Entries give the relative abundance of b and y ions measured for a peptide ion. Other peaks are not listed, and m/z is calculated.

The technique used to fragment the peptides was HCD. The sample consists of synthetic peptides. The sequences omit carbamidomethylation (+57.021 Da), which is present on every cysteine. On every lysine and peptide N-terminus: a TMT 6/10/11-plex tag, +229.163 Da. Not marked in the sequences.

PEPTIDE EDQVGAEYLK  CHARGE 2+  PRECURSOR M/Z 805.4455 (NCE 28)
359.213 : 0.37 b1
376.276 : 0.57 y1
474.240 : 1.00 b2
489.360 : 0.23 y2
602.298 : 0.34 b3
652.423 : 0.33 y3
701.367 : 0.44 b4
758.388 : 0.12 b5
781.466 : 0.16 y4
829.425 : 0.13 b6
852.503 : 0.11 y5
909.524 : 0.63 y6
958.468 : 0.30 b7
1008.593 : 0.17 y7
1121.531 : 0.17 b8
1136.651 : 0.42 y8
1234.615 : 0.21 b9
1251.678 : 0.18 y9

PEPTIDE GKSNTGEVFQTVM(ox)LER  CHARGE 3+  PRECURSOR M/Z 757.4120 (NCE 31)
175.119 : 0.50 y1
304.162 : 0.04 y2
322.728 : 0.06 b2²⁺
366.244 : 0.04 b3²⁺
417.246 : 0.08 y3
423.266 : 0.21 b4²⁺
473.790 : 0.20 b5²⁺
502.300 : 0.12 b6²⁺
520.266 : 0.03 y8²⁺
564.281 : 0.07 y4
566.822 : 0.95 b7²⁺
616.356 : 1.00 b8²⁺
663.349 : 0.05 y5
689.890 : 0.55 b9²⁺
753.919 : 0.44 b10²⁺
764.397 : 0.20 y6
804.443 : 0.37 b11²⁺
853.978 : 0.24 b12²⁺
892.456 : 0.19 y7
927.495 : 0.18 b13²⁺
984.037 : 0.07 b14²⁺
1039.524 : 0.30 y8
1048.559 : 0.27 b15²⁺
1132.636 : 0.06 b7
1138.593 : 0.12 y9
1231.705 : 0.07 b8
1324.657 : 0.08 y11
1378.773 : 0.05 b9

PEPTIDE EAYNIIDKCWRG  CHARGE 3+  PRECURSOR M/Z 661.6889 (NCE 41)
232.140 : 0.05 y2
359.213 : 0.38 b1
418.220 : 0.10 y3
430.250 : 0.44 b2
468.258 : 0.50 y5²⁺
525.771 : 0.03 y6²⁺
578.250 : 0.10 y4
582.313 : 0.04 y7²⁺
593.313 : 0.44 b3
638.855 : 0.04 y8²⁺
695.877 : 0.05 y9²⁺
703.408 : 0.08 b8²⁺
707.356 : 1.00 b4
783.424 : 0.05 b9²⁺
812.927 : 0.14 y11²⁺
820.440 : 0.31 b5
933.524 : 0.11 b6
935.508 : 0.20 y5
1048.551 : 0.26 b7
1050.535 : 0.17 y6
1163.619 : 0.15 y7
1276.703 : 0.04 y8
1390.746 : 0.06 y9
1624.847 : 0.02 y11

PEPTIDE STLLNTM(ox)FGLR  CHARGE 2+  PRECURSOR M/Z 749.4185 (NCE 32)
175.119 : 0.92 y1
288.203 : 0.07 y2
317.202 : 0.83 b1
345.224 : 0.18 y3
418.250 : 0.66 b2
492.293 : 0.31 y4
531.334 : 0.89 b3
639.328 : 0.03 y5
644.418 : 1.00 b4
758.461 : 0.70 b5
854.419 : 0.14 y7
859.509 : 0.52 b6
967.503 : 0.16 y8
1006.544 : 0.24 b7
1080.587 : 0.09 y9
1153.612 : 0.08 b8
1181.635 : 0.18 y10
1210.634 : 0.13 b9

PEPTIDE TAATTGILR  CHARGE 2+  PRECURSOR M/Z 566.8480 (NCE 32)
175.119 : 0.69 y1
288.203 : 0.05 y2
331.218 : 0.21 b1
401.287 : 0.01 y3
402.255 : 0.13 b2
458.309 : 0.07 y4
473.292 : 0.16 b3
559.356 : 0.10 y5
574.340 : 0.18 b4
660.404 : 0.13 y6
675.387 : 0.13 b5
731.441 : 0.23 y7
732.409 : 1.00 b6
802.478 : 0.42 y8
845.493 : 0.77 b7
958.577 : 0.34 b8

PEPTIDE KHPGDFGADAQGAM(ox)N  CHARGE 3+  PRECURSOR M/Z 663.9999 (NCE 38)
133.061 : 0.05 y1
280.096 : 0.26 y2
294.218 : 0.01 b1²⁺
351.133 : 0.02 y3
362.747 : 0.11 b2²⁺
408.155 : 0.02 y4
411.274 : 0.01 b3²⁺
439.784 : 0.03 b4²⁺
497.298 : 0.43 b5²⁺
570.832 : 0.07 b6²⁺
587.428 : 0.09 b1
599.343 : 0.14 b7²⁺
634.861 : 0.15 b8²⁺
692.375 : 1.00 b9²⁺
724.487 : 0.15 b2
727.893 : 0.36 b10²⁺
791.923 : 0.13 b11²⁺
820.433 : 0.19 b12²⁺
855.952 : 0.04 b13²⁺
993.588 : 0.03 b5

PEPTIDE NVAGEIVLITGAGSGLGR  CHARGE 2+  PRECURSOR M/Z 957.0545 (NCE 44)
175.119 : 0.24 y1
232.140 : 0.06 y2
344.213 : 1.00 b1
345.224 : 0.05 y3
402.246 : 0.07 y4
443.282 : 0.34 b2
489.278 : 0.04 y5
514.319 : 0.20 b3
546.299 : 0.05 y6
571.340 : 0.18 b4
617.337 : 0.04 y7
674.358 : 0.10 y8
700.383 : 0.69 b5
775.406 : 0.08 y9
813.467 : 0.37 b6
888.490 : 0.08 y10
912.535 : 0.25 b7
1001.574 : 0.08 y11
1025.619 : 0.08 b8
1100.642 : 0.08 y12
1213.726 : 0.07 y13
1342.769 : 0.01 y14
1399.790 : 0.06 y15
1470.828 : 0.07 y16
1569.896 : 0.02 y17

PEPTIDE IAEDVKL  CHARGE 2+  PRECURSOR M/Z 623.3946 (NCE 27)
343.254 : 0.62 b1
414.291 : 0.20 b2
489.360 : 0.14 y2
543.334 : 0.19 b3
557.847 : 0.48 b6²⁺
588.428 : 0.89 y3
658.361 : 1.00 b4
703.455 : 0.18 y4
757.429 : 0.07 b5
832.498 : 0.12 y5
903.535 : 0.41 y6

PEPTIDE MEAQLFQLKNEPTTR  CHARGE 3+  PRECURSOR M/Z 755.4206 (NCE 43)
175.119 : 0.85 y1
276.167 : 0.12 y2
361.211 : 0.45 b1
474.267 : 1.00 y4
490.253 : 0.75 b2
537.809 : 0.06 y7²⁺
561.290 : 0.61 b3
603.310 : 0.12 y5
689.349 : 0.98 b4
717.353 : 0.16 y6
774.455 : 0.16 b9²⁺
788.456 : 0.04 y11²⁺
802.433 : 0.42 b5
831.476 : 0.04 b10²⁺
949.501 : 0.15 b6
1074.610 : 0.05 y7
1077.560 : 0.11 b7
1187.695 : 0.05 y8
1190.644 : 0.04 b8
1462.822 : 0.04 y10